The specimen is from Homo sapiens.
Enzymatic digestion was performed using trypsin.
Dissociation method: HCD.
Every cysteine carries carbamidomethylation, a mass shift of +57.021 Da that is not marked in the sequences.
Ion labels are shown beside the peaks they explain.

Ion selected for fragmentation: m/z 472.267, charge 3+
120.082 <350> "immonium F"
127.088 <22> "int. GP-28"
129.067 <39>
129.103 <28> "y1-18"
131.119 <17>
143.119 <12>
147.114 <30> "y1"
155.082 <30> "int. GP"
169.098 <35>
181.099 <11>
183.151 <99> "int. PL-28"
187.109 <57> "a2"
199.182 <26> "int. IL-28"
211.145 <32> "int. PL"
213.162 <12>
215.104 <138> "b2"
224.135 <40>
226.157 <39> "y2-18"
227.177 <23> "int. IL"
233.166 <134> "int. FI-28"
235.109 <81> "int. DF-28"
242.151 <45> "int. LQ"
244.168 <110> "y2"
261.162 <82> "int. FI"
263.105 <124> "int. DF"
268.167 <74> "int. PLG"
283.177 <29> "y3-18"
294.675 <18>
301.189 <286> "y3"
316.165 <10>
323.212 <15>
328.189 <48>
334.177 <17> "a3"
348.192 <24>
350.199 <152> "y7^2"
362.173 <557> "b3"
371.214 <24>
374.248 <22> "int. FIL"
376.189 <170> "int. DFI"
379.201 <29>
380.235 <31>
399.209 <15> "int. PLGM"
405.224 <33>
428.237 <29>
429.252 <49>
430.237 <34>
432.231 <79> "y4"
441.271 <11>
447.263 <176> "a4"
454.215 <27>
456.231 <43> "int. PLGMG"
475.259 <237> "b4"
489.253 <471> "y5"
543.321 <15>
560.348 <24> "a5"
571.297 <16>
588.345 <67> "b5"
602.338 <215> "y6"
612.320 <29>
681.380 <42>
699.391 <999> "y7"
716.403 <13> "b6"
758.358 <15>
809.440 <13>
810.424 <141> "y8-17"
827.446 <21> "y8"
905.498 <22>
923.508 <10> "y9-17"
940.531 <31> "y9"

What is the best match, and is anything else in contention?
VDFILQPLGMGPK
Certainty: firm

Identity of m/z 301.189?
Ion y3 is the peak at m/z 301.189: the last 3 residues (GPK), charge 1+.

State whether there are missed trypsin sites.
None.